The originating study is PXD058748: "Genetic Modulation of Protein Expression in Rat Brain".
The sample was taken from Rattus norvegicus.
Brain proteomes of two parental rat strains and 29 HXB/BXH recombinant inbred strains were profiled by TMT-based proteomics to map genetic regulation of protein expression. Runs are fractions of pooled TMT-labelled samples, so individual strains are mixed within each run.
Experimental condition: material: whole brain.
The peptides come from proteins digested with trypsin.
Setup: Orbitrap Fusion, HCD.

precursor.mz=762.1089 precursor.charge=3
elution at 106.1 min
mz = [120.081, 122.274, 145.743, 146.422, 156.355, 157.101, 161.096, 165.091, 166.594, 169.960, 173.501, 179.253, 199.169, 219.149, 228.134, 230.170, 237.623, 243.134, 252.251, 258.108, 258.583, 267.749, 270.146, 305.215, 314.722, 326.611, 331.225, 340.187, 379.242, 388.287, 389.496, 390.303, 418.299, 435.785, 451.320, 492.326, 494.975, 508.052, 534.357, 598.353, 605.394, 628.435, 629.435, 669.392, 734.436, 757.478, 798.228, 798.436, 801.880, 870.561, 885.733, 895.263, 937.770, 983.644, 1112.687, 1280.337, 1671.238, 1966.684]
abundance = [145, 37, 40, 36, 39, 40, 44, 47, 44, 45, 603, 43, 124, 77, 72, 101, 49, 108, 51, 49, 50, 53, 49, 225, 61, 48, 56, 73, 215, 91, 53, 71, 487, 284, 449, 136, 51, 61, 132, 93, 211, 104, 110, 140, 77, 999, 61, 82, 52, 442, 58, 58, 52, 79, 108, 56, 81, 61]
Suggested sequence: [TMTpro]-LPLEILEFVQEAM[Oxidation]K[TMTpro]
Probability correct: 99%
Molecular formula: C93[13C]14H176N18[15N]4O29S; Theoretical neutral mass: 2283.3045 Da; Mass error: +0.1 ppm; Matched intensity: 56%; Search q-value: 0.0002; Organism: Rattus norvegicus
Matched peaks:
imm. F: 120.081
internal VQ: 228.134
internal LE: 243.134
internal QE: 258.108
intact tag: 305.215
internal PLE: 340.187
a1+: 390.303
b1+: 418.299
y1+: 451.320
y2-CH4SO+: 534.357
y2+: 598.353
y3-CH4SO+: 605.394
b3+: 628.435
y3+: 669.392
y4-CH4SO+: 734.436
b4+: 757.478
y4+: 798.436
b5+: 870.561
b6+: 983.644
b7+: 1112.687